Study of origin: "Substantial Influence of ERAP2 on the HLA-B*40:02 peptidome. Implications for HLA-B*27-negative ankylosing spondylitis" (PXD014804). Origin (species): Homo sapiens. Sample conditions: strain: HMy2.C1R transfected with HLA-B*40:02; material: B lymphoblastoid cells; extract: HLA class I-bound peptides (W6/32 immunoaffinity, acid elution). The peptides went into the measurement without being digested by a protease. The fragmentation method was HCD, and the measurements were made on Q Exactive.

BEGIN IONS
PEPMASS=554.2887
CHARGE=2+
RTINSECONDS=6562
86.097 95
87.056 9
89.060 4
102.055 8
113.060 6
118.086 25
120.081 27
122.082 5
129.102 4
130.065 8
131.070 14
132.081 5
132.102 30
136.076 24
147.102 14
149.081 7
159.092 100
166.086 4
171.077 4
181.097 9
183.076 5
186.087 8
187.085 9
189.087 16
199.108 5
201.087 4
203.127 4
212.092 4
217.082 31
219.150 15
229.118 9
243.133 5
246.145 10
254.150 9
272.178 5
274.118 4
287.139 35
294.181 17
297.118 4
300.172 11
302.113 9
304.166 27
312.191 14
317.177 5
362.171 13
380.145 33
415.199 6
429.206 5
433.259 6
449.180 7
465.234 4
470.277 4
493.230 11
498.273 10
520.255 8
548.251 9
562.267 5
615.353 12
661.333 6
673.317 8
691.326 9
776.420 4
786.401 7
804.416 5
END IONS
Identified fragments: 118.086 y1 +V | 304.166 y2 +W | 615.353 y5 +PTL | 217.082 b2 +SE | 380.145 b3 +Y | 493.230 b4 +L | 691.326 b6 +PT | 804.416 b7 +L | 673.317 b6-H2O | 786.401 b7-H2O | 189.087 a2 | 465.234 a4 | 776.420 a7 | 181.097 int. PT-H2O | 199.108 int. PT | 272.178 int. LW-CO | 294.181 int. LPT-H2O | 300.172 int. LW | 312.191 int. LPT | 498.273 int. PTLW | 86.097 L/I immonium | 102.055 E immonium | 136.076 Y immonium | 159.092 W immonium
Candidate peptides:
* SEYLPTLWV: 99%
Modifications: none; Formula: C54H78N10O15; Monoisotopic mass: 1106.5648 Da; Error: -1.8 ppm; Share of listed intensity explained: 58%; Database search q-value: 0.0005; Residues the ladder does not order: S1-E2, P5-T6